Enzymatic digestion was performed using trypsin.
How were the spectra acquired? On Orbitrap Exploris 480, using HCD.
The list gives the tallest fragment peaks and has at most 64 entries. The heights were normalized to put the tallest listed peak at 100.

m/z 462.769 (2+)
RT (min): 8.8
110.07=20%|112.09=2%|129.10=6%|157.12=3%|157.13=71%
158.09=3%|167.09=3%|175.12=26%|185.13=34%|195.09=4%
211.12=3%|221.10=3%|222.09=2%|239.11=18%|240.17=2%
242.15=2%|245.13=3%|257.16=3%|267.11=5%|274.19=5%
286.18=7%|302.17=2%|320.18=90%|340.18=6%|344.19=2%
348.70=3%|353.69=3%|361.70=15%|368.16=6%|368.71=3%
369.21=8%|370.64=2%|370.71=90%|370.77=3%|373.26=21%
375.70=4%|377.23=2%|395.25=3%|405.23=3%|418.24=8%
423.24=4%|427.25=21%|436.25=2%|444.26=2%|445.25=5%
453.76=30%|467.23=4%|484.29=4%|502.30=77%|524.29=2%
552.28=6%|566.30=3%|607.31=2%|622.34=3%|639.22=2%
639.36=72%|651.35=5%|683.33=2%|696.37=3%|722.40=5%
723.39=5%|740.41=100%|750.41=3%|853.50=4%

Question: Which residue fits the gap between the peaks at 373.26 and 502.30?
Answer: Gap of 129.04 observed, consistent with residue mass 129.04 for glutamate (E).

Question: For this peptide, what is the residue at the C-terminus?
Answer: Residue: arginine (R).

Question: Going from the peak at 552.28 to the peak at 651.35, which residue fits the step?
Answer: The distance between the peaks is 99.07, which fits the residue mass of valine (V), 99.07.

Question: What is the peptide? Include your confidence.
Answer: ALTHEVVR, probability 99%

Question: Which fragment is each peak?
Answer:
110.07: imm(H)
112.09: imm(R-NH3)
157.13: a2
158.09: y1-NH3
175.12: y1
185.13: b2
211.12: int TH-CO
221.10: int TH-H2O
239.11: int TH
257.16: y2-NH3
267.11: int HE
274.19: y2
286.18: b3
320.18: y5++
361.70: y6-H2O++
368.16: int THE
370.71: y6++
373.26: y3
395.25: a4
418.24: y7-H2O++
423.24: b4
427.25: y7++
453.76: p-H2O++
467.23: int THEV
484.29: y4-H2O
502.30: y4
524.29: a5
552.28: b5
622.34: y5-NH3
639.36: y5
651.35: b6
722.40: y6-H2O
740.41: y6
750.41: b7
853.50: y7

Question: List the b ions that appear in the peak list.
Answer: b2, b3, b4, b5, b6 and b7.

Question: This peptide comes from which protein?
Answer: 4Fe-4S dicluster domain-containing protein (GFC01_07100, A0A6N7ISE7, Desulfofundulus thermobenzoicus), residues 71 to 78 (other genes whose proteins hold it: 1).

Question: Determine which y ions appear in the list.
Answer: y1, y2, y3, y4, y5, y6 and y7.

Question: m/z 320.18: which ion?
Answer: m/z 320.18 represents y5++, namely the last 5 residues (HEVVR), charge 2+.